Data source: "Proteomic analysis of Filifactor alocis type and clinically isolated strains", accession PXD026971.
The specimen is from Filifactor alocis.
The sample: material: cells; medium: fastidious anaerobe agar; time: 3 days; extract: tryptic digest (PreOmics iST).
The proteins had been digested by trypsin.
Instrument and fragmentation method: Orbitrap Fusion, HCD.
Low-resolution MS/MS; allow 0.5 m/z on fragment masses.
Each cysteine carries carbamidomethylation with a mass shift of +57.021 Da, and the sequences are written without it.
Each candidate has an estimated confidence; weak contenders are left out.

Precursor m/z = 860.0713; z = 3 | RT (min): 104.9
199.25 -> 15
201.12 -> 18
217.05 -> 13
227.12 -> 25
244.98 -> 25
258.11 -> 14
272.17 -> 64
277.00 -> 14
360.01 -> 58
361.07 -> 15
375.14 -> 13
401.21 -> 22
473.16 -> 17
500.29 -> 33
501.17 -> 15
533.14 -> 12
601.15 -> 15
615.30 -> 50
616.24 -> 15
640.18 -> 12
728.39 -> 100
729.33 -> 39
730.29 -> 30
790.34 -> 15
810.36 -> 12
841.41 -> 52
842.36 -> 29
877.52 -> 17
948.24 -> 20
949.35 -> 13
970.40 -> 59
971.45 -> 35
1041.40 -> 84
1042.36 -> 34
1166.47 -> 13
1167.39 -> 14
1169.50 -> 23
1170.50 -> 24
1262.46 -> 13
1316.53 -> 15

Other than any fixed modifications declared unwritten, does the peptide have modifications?
Negative.

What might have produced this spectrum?
DEDLQEFAGQEFQAEIIDVEPR
Match probability: 0.99

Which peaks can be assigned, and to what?
m/z 272.17: y2
m/z 401.21: y3
m/z 201.12: y3 2+
m/z 500.29: y4
m/z 615.30: y5
m/z 728.39: y6
m/z 841.41: y7
m/z 970.40: y8
m/z 1041.40: y9
m/z 1169.50: y10
m/z 1316.53: y11
m/z 1167.39: y20 2+
m/z 244.98: b2
m/z 360.01: b3
m/z 473.16: b4
m/z 601.15: b5
m/z 948.24: b8
m/z 1262.46: b11
m/z 217.05: a2
m/z 361.07: b3 isotope
m/z 501.17: y4 isotope
m/z 616.24: y5 isotope
m/z 729.33: y6 isotope
m/z 842.36: y7 isotope
m/z 949.35: b8 isotope
m/z 971.45: y8 isotope
m/z 1042.36: y9 isotope

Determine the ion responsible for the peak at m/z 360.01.
m/z 360.01, ion b3, the first 3 residues (DED), charge 1+.

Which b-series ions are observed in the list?
b2, b3, b4, b5, b8 and b11.

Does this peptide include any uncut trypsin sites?
The peptide contains none.

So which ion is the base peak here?
Ion y6 is the peak at m/z 728.39: the last 6 residues (IDVEPR), charge 1+.